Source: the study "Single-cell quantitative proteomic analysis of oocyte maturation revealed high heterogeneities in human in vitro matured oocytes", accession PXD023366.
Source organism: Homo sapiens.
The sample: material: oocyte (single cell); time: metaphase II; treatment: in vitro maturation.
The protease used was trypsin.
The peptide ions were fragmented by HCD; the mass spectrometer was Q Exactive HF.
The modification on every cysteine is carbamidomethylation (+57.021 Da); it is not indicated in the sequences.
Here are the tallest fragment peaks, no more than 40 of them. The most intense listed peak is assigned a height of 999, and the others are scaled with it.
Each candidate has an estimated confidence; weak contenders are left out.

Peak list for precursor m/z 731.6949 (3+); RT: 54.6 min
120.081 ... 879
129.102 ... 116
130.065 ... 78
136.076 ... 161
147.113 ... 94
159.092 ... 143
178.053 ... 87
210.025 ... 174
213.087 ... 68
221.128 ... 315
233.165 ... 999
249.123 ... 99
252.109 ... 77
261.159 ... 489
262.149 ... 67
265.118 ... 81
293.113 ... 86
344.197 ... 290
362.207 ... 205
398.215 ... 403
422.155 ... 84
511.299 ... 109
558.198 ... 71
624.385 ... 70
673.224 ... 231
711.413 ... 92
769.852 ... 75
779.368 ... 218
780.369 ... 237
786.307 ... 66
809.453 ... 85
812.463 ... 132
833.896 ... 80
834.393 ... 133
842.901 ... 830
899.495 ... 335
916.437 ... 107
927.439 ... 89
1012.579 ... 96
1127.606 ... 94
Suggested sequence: FITFPDGCQDISTSLIHNK - very high, 99%
Modifications: only the fixed ones; Intensity explained: 79%; Cleavages seen: 12 of 18; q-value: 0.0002; Order not fixed by the main ion series: F1-I2, P5-Q9, H17-N18
What each peak is:
- 120.081: immonium F
- 129.102: y1-H2O
- 147.113: y1
- 213.087: internal PD
- 221.128: internal TF-CO
- 233.165: a2
- 249.123: internal TF
- 252.109: internal HN
- 261.159: b2
- 344.197: b3-H2O
- 362.207: b3
- 398.215: y3
- 511.299: y4
- 558.198: internal PDGCQ
- 624.385: y5
- 673.224: internal PDGCQD
- 711.413: y6
- 812.463: y7
- 833.896: y15-H2O²⁺
- 834.393: y15-NH3²⁺
- 842.901: y15²⁺
- 899.495: y8
- 916.437: y16²⁺
- 1012.579: y9
- 1127.606: y10